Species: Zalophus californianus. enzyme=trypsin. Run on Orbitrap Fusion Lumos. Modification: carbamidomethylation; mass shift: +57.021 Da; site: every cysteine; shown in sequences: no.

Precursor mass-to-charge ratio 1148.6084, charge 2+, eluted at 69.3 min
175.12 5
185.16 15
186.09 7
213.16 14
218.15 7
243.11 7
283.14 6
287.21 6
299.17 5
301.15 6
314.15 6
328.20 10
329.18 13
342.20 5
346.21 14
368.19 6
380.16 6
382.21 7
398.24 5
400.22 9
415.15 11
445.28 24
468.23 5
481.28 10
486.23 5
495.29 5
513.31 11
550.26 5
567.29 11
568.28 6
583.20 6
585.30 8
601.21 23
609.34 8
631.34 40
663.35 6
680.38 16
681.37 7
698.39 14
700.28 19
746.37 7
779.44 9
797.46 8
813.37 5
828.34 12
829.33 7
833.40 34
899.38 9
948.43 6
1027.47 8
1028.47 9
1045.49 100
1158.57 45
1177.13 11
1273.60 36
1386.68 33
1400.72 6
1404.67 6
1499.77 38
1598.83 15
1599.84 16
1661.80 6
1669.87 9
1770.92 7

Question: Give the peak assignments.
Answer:
ion	m/z
y2	218.15
y3	346.21
y4	445.28
y6	631.34
y7	746.37
y8	833.40
y9	948.43
y10	1045.49
y11	1158.57
y12	1273.60
y13	1386.68
y14	1499.77
y15	1598.83
y16	1669.87
y17	1770.92
b2	213.16
b4	398.24
b8	698.39
b9	797.46
y3-H2O	328.20
y3-NH3	329.18
y10-H2O	1027.47
y10-NH3	1028.47
b7-H2O	609.34
b8-H2O	680.38
b9-H2O	779.44
a2	185.16
int(GQ)	186.09
int(GQG)	243.11
int(VQA)	299.17
int(GATA)	301.15
int(GQGA)	314.15
int(LLD)	342.20
int(PDSD)	415.15
int(PDSDGE)	601.21
y15 isotope	1599.84

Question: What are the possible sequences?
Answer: LVGQGATAVLLDLPDSDGEVQAK
How sure: 0.99

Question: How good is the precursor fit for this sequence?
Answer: The m/z should be 1148.6052 in theory, so the error is +2.8 ppm.

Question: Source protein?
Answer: 3-hydroxyacyl-CoA dehydrogenase type-2 (HSD17B10, A0A6J2E774), residues 30 to 52.